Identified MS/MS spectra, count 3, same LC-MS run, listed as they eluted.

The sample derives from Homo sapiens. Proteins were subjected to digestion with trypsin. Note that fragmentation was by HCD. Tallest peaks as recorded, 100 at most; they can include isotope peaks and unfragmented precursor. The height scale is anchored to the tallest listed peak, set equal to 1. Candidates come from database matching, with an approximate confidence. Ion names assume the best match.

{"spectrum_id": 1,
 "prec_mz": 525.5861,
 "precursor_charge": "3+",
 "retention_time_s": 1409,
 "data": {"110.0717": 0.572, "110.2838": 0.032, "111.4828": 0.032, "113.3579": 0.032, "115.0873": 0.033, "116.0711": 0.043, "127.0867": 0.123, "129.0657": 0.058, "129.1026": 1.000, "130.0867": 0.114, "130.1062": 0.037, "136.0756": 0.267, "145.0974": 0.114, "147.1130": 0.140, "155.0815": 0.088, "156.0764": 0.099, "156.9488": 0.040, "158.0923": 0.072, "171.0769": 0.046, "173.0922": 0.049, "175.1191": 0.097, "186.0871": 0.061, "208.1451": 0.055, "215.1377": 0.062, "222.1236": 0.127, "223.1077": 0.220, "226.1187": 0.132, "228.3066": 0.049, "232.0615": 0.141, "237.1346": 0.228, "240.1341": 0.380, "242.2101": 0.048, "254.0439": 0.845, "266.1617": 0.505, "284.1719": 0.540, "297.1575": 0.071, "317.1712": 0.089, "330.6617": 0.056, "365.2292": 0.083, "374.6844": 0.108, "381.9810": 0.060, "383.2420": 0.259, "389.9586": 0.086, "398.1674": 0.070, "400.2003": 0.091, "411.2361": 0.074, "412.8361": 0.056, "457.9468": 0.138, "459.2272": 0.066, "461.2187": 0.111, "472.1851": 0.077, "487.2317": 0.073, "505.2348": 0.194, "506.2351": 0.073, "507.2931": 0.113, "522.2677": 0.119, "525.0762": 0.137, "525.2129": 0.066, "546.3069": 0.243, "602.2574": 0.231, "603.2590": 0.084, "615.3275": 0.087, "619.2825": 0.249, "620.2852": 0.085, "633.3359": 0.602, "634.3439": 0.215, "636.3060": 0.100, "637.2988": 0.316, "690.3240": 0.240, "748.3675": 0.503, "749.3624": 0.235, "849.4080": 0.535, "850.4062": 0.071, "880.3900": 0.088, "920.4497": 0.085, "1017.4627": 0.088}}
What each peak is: {"110.0717": "Imm-H", "127.0867": "int. GP-28", "129.1026": "y1-18", "130.0867": "y1-17", "130.1062": "y1-18 13C", "136.0756": "Imm-Y", "145.0974": "int. AT-28", "147.1130": "y1", "155.0815": "int. GP", "173.0922": "int. AT", "226.1187": "int. PQ", "237.1346": "int. VH", "240.1341": "b2-18", "266.1617": "y2-18", "284.1719": "y2", "297.1575": "b3-18", "317.1712": "y5^2", "365.2292": "y3-18", "374.6844": "y6^2", "383.2420": "y3", "398.1674": "int. GPQN[Deamidated]", "400.2003": "int. YVH", "411.2361": "int. KGPQ", "487.2317": "int. SYVH", "522.2677": "b5-18", "546.3069": "y4", "615.3275": "y5-18", "633.3359": "y5", "634.3439": "y5 13C", "637.2988": "b6-18", "748.3675": "y6", "849.4080": "y7", "850.4062": "y7 13C", "920.4497": "y8", "1017.4627": "y9-18"}
Hits: {"EKGPQN[Deamidated]ATDSYVHK": 0.85, "EKGPQ[Deamidated]NATDSYVHK": 0.15}
Too few site-determining ions to place the modification firmly.

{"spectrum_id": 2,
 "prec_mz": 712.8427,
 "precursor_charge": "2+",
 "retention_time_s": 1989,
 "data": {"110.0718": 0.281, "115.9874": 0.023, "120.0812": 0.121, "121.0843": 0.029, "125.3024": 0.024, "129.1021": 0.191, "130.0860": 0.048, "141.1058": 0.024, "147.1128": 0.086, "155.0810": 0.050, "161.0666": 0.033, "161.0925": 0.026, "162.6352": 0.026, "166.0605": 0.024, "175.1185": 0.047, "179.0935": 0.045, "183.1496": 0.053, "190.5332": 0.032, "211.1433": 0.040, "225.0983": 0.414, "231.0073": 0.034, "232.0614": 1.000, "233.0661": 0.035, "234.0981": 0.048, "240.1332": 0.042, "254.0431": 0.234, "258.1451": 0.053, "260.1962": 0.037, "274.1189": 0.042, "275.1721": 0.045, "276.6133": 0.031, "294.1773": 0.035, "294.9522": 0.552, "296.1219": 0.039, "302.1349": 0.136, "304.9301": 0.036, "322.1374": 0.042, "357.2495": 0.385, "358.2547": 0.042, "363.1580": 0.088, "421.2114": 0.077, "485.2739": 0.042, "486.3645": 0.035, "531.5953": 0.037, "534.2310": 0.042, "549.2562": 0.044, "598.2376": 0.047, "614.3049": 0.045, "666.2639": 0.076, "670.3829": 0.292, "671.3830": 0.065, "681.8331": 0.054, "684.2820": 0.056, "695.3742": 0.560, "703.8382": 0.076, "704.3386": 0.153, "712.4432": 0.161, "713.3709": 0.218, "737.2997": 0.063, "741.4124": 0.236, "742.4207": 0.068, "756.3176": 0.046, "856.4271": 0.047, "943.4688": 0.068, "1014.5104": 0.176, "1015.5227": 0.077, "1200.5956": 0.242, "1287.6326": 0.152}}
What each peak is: {"110.0718": "Imm-H", "129.1021": "y1-18", "130.0860": "y1-17", "147.1128": "y1", "183.1496": "int. PL-28", "211.1433": "int. PL", "225.0983": "b2", "260.1962": "y2", "274.1189": "int. SW", "357.2495": "y3", "358.2547": "y3 13C", "666.2639": "b6-18", "670.3829": "y6", "671.3830": "y6 13C", "684.2820": "b6", "703.8382": "prec-18^2", "704.3386": "prec-17^2", "737.2997": "b7-18", "741.4124": "y7", "742.4207": "y7 13C", "856.4271": "y8", "943.4688": "y9", "1014.5104": "y10", "1015.5227": "y10 13C", "1200.5956": "y11", "1287.6326": "y12"}
Hits: {"HSWASDAPSEPLK": 0.99}

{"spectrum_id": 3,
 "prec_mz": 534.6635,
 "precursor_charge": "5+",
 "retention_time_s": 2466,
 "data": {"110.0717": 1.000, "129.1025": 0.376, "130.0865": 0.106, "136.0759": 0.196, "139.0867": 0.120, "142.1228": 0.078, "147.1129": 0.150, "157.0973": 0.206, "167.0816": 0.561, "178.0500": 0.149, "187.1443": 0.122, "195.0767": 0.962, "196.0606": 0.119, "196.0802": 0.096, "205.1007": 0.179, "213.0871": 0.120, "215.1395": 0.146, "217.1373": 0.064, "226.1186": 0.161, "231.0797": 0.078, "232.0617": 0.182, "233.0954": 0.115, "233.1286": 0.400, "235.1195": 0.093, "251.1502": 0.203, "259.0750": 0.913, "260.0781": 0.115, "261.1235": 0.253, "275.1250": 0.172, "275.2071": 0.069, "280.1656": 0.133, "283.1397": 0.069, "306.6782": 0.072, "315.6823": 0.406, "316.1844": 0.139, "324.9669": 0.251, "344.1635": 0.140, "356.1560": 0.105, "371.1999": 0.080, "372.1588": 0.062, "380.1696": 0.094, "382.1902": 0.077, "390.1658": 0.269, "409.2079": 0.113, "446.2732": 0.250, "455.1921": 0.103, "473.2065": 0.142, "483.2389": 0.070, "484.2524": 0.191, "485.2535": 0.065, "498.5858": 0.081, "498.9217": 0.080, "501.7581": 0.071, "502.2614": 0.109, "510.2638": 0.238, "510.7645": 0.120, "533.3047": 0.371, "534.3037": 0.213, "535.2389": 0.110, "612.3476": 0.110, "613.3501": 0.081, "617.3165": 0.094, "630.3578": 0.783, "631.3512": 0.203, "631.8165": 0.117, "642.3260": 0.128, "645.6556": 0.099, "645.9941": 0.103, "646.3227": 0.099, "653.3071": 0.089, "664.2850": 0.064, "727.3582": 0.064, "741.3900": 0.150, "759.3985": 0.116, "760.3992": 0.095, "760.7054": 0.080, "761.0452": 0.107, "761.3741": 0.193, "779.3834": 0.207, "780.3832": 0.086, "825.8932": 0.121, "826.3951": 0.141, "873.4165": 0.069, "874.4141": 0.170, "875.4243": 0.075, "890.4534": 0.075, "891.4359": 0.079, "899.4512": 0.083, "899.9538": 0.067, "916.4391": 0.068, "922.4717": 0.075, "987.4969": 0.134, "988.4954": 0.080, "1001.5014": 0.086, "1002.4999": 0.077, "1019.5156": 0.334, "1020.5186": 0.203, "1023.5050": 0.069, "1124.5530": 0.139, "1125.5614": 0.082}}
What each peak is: {"110.0717": "Imm-H", "129.1025": "y1-18", "130.0865": "y1-17", "136.0759": "Imm-Y", "147.1129": "y1", "187.1443": "int. IT-28", "205.1007": "int. TM-28", "213.0871": "b2-64", "215.1395": "int. IT", "233.0954": "int. TM", "233.1286": "int. PY-28", "235.1195": "int. HP", "251.1502": "int. LH", "259.0750": "b2-18", "260.0781": "b2-18 13C", "261.1235": "int. PY", "275.1250": "int. HH", "275.2071": "y2", "306.6782": "y6-18^2", "315.6823": "y6^2", "316.1844": "y6^2 13C", "356.1560": "int. PSGN", "371.1999": "y7-18^2", "372.1588": "b3-18", "382.1902": "int. MLH", "390.1658": "b3", "446.2732": "y4", "473.2065": "b4-18", "483.2389": "int. TMLH", "484.2524": "int. PSGNK", "485.2535": "int. PSGNK 13C", "510.2638": "y9^2", "510.7645": "y9^2 13C", "535.2389": "int. HHPY", "612.3476": "y6-18", "613.3501": "y6-18 13C", "630.3578": "y6", "645.6556": "y16^3", "645.9941": "y16^3 13C", "646.3227": "y16^3 13C2", "741.3900": "y7-18", "759.3985": "y7", "760.3992": "y7 13C", "760.7054": "y19^3", "761.0452": "y19^3 13C", "761.3741": "y19^3 13C2", "825.8932": "b13^2", "826.3951": "b13^2 13C", "874.4141": "b14^2", "890.4534": "y15-18^2", "899.4512": "y15^2", "899.9538": "y15^2 13C", "922.4717": "y8", "1001.5014": "y9-18", "1002.4999": "y9-18 13C", "1019.5156": "y9", "1020.5186": "y9 13C"}
Hits: {"EM[Oxidation]ITMLHYDLLHHPYEPSGNKK": 0.98}